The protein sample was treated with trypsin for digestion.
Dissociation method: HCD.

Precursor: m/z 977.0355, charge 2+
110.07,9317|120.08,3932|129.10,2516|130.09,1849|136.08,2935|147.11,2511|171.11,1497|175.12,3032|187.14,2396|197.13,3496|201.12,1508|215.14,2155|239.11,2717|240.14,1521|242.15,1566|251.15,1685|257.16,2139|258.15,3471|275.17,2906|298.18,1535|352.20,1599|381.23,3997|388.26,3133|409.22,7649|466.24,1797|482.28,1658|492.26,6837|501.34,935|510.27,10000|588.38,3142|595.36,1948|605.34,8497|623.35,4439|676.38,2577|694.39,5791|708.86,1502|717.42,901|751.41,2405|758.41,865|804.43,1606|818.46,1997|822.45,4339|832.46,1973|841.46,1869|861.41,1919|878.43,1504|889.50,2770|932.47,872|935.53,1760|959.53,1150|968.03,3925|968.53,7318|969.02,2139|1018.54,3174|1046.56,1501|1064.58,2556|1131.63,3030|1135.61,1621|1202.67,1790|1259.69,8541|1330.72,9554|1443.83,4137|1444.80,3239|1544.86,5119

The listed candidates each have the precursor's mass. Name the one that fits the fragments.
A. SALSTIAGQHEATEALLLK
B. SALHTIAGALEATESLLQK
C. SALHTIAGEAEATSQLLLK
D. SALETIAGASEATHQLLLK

The answer is B. b and y ion matches: 2 for A, 25 for B, 12 for C and 2 for D.

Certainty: 99%
Fragment matches:
H immonium	110.07
y1-H2O	129.10
y1-NH3	130.09
y1	147.11
int. TI-CO	187.14
int. TI-H2O	197.13
int. SL	201.12
int. TI	215.14
int. HT	239.11
int. LQ	242.15
int. LH	251.15
y2-H2O	257.16
y2-NH3	258.15
y2	275.17
int. LHT	352.20
a4	381.23
y3	388.26
b4	409.22
b5-H2O	492.26
y4	501.34
b5	510.27
y5	588.38
a6	595.36
b6-H2O	605.34
b6	623.35
b7-H2O	676.38
b7	694.39
y6	717.42
b8	751.41
b9-H2O	804.43
y7	818.46
b9	822.45
y16-H2O++	832.46
y16++	841.46
y8	889.50
b10	935.53
p-H2O++	968.03
p-NH3++	968.53
y9	1018.54
b11-H2O	1046.56
b11	1064.58
y10	1131.63
b12	1135.61
y11	1202.67
y12	1259.69
y13	1330.72
y14	1443.83
y15	1544.86